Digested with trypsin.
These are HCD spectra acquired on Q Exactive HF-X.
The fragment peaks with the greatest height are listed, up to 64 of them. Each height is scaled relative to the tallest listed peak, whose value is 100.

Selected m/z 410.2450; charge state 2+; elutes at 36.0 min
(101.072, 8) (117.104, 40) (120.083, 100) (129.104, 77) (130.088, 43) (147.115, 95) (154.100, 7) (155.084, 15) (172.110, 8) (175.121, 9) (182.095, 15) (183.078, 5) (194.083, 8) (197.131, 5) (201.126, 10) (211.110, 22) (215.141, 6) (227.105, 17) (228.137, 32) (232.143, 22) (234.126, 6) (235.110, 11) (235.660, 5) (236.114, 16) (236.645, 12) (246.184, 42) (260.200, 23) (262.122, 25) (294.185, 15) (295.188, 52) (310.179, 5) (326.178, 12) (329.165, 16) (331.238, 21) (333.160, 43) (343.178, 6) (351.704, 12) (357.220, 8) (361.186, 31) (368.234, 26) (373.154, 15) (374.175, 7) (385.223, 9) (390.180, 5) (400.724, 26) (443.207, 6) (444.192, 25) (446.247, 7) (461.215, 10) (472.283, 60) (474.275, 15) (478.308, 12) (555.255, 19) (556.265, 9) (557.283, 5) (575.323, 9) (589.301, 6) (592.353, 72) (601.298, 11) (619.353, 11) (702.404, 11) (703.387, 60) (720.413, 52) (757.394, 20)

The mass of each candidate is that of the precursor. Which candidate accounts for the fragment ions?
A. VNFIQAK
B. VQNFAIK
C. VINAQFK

Select B (VQNFAIK). Matched b and y ions: 4 for A, 7 for B and 3 for C.

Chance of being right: 0.99
Annotation:
147.115  y_1
260.200  y_2
331.238  y_3
478.308  y_4
592.353  y_5
720.413  y_6
228.137  b_2
129.104  y_1-H2O
130.088  y_1-NH3
575.323  y_5-NH3
703.387  y_6-NH3
211.110  b_2-NH3
333.160  internal NFA
390.180  internal QNF
446.247  internal NFAI
101.072  Imm-Q
120.083  Imm-F
Probably co-isolated: LRDIGSDLEGR, 3+, precursor 410.89. Ions: y_1 175.121, y_2 232.143, y_3 361.186, b_3 385.223, y_4 474.275, y_5 589.301, b_7 757.394